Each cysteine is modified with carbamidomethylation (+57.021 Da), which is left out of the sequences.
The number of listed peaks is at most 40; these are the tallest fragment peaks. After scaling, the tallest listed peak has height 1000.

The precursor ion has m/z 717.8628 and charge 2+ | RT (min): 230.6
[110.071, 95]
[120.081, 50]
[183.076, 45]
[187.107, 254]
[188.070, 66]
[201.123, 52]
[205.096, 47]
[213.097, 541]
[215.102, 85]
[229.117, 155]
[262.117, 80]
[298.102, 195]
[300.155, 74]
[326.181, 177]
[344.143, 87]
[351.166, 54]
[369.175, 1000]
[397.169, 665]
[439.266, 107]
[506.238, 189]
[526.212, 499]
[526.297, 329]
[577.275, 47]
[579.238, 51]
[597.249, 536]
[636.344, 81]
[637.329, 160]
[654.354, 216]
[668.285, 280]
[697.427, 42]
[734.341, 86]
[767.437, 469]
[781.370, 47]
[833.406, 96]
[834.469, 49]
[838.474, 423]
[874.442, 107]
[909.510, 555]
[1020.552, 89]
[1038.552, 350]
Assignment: [-17.0265]-QADVEAALQSLIHG [99%]
Mods: cyclisation to pyroglutamate on the N-terminus
Error: -2.8 ppm
Bond coverage: 11 of 13
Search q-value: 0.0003
Residues whose order the peaks leave open: Q1-A2, H13-G14
Peak assignments:
Imm-H	110.071
b2	183.076
DV-28 internal	187.107
SL internal	201.123
y2	213.097
DV internal	215.102
VE internal	229.117
b3	298.102
VEA internal	300.155
y3	326.181
DVE internal	344.143
a4	369.175
b4	397.169
y4	439.266
b5	526.212
y5	526.297
b6-18	579.238
b6	597.249
y6-18	636.344
y6-17	637.329
y6	654.354
b7	668.285
y7	767.437
b8	781.370
y8	838.474
y9	909.510
y10	1038.552

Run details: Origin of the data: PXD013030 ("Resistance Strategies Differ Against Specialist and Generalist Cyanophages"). Digestion was done with trypsin. Which instrument and fragmentation? Q Exactive and HCD.